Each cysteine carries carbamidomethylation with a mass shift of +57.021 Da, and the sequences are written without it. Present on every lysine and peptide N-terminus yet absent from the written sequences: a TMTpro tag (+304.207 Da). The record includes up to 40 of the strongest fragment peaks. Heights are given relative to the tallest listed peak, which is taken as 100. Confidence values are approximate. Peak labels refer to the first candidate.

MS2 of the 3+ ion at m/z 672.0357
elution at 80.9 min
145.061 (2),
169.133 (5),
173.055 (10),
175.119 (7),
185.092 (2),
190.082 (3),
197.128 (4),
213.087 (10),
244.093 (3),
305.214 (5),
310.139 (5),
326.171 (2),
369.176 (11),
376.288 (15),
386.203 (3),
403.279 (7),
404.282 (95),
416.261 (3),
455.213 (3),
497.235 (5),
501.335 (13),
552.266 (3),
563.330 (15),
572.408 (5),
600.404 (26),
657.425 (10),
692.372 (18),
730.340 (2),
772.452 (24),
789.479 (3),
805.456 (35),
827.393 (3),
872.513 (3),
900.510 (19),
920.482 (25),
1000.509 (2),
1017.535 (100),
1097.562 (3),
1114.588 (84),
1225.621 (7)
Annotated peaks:
175.119: y1 +R
416.261: y3 +QI
563.330: y4 +F
692.372: y5 +E
805.456: y6 +I
920.482: y7 +D
1017.535: y8 +P
1114.588: y9 +P
404.282: b1 +V
501.335: b2 +P
600.404: b3 +V
657.425: b4 +G
772.452: b5 +D
900.510: b6 +Q
1000.509: y8-NH3
1097.562: y9-NH3
1225.621: y10-NH3
376.288: a1
572.408: a3
872.513: a6
145.061: int GD-CO
169.133: int PV-CO
173.055: int GD
185.092: int PD-CO
197.128: int PV
213.087: int PD
244.093: int DQ
310.139: int PPD
326.171: int PDI
369.176: int PVGD
455.213: int PDIE
497.235: int PVGDQ
552.266: int PPDIE
730.340: int PDIEFQ
305.214: intact tag
Top candidate: VPVGDQPPDIEFQIR 99%
Chemical formula: C85[13C]7H145N21[15N]2O27
Bond coverage: 13 of 14
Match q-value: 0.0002
From protein: Dynamin-1 (Dnm1, P21575)
Measured neutral mass: 2013.085 Da

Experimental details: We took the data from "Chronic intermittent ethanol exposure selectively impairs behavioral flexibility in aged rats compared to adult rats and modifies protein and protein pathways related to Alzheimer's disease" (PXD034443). Taxonomy: Rattus norvegicus. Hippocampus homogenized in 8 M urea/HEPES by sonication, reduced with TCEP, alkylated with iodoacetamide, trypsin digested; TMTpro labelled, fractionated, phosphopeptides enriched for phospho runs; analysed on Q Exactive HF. Sample details: material: hippocampus; time: aged (70 weeks old at start); tmt mix: ethanol gavage and water gavage rats; fraction: 21. For digestion, trypsin was used. Note that the instrument was Q Exactive HF.